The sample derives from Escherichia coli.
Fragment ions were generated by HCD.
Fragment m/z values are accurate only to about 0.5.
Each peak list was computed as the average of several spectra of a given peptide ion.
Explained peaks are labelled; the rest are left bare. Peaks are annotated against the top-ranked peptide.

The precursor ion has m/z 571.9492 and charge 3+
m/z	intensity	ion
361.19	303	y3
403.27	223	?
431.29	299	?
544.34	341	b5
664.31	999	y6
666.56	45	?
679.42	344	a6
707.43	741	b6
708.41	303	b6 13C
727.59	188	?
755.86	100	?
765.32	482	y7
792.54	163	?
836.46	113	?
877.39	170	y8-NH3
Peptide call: LPGLYYIETDSTGER (confidence 90%)
PTMs: none | Calculated mass: 1712.8257 Da | Matched intensity: 77% | Source protein: 2-dehydro-3-deoxygluconokinase (kdgK, P37647) | Residues: 84-98 | Order taken from the database: L1-Y5, I7-E8, D10-T12, G13-R15